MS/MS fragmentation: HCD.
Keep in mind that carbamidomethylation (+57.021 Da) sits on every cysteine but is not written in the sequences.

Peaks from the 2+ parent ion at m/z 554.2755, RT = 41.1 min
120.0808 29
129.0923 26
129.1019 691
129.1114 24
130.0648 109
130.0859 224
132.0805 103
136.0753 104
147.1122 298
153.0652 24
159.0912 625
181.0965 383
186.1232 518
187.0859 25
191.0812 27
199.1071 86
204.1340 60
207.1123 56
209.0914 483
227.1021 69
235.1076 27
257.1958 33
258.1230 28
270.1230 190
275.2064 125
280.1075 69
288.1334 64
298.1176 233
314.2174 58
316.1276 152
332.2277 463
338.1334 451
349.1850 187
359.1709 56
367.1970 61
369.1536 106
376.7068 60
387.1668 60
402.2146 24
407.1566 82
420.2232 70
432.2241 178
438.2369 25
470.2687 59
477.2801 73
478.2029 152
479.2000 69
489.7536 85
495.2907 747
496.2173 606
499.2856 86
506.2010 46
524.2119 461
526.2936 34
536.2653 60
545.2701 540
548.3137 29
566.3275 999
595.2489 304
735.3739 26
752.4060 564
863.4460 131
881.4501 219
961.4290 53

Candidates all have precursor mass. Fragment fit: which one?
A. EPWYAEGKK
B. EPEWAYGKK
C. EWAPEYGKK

B; EPEWAYGKK.

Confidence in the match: high
Explained peaks: {"129.1019": "y1-H2O+", "130.0859": "y1-NH3+", "136.0753": "Imm-Y", "147.1122": "y1+", "159.0912": "Imm-W", "186.1232": "int(GK)", "199.1071": "a2+", "207.1123": "int(AY-CO)", "209.0914": "b2-H2O+", "227.1021": "b2+", "235.1076": "int(AY)", "257.1958": "y2-H2O+", "258.1230": "int(WA)", "275.2064": "y2+", "288.1334": "int(EW-CO)", "298.1176": "int(EW-H2O)", "314.2174": "y3-H2O+", "316.1276": "int(EW)", "332.2277": "y3+", "338.1334": "b3-H2O+", "349.1850": "int(YGK)", "369.1536": "int(EWA-H2O)", "376.7068": "y6++", "387.1668": "int(EWA)", "420.2232": "int(AYGK)", "432.2241": "y7-H2O++", "477.2801": "y4-H2O+", "478.2029": "int(WAYG)", "489.7536": "y8++", "495.2907": "y4+", "524.2119": "b4-H2O+", "545.2701": "parent-H2O++", "566.3275": "y5+", "595.2489": "b5-H2O+", "735.3739": "y6-NH3+", "752.4060": "y6+", "863.4460": "y7-H2O+", "881.4501": "y7+", "961.4290": "b8+"}